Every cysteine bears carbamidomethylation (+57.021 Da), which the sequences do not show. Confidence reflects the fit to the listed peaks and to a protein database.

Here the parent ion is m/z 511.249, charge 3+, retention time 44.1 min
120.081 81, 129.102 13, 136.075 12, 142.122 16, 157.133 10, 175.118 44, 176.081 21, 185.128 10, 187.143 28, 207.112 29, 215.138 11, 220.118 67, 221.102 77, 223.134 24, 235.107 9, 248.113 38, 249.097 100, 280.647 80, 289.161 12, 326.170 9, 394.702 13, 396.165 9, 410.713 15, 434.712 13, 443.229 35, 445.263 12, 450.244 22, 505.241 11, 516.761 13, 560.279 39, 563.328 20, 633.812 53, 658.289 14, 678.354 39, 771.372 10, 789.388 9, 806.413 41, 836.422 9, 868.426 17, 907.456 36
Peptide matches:
1) QHFSFPLDDRNR - near certain, 99%
Theoretical neutral mass: 1530.7328 Da | Intensity explained: 56% | Protein match: Myb-binding protein 1A (Mybbp1a, Q7TPV4) | Protein positions: 497-508 | Precursor neutral mass: 1530.725 Da | Order not fixed by the main ion series: Q1-H2, F3-S4, L7-D8
Fragment annotation: 175.118 = y1, 289.161 = y2, 445.263 = y3, 223.134 = y3++, 280.647 = y4++, 394.702 = y6++, 443.229 = y7++, 516.761 = y8++, 633.812 = y10++, 658.289 = y5-NH3, 771.372 = y6-NH3, 868.426 = y7-NH3, 434.712 = y7-NH3++, 248.113 = b2-H2O, 249.097 = b2-NH3, 396.165 = b3-NH3, 505.241 = precursor-H2O+++, 207.112 = int. FS-CO, 235.107 = int. FS, 326.170 = int. PLD, 120.081 = Imm-F
Likely interfering peptide: ITQDIFQR [z=2] - 215.138 = b2, 450.244 = y3, 563.328 = y4, 678.354 = y5, 806.413 = y6, 907.456 = y7

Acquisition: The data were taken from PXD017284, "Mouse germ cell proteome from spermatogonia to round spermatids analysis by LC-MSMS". In terms of species, the sample is from Mus musculus. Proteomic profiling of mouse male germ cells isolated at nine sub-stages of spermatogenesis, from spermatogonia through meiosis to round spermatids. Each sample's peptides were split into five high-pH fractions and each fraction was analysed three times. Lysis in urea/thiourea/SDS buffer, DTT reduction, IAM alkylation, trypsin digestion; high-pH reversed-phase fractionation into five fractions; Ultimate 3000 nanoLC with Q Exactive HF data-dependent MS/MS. Sample conditions: material: male germ cells; fraction: fraction 3. The proteins had been digested by trypsin. Precursors were fragmented using HCD; instrument: Q Exactive HF.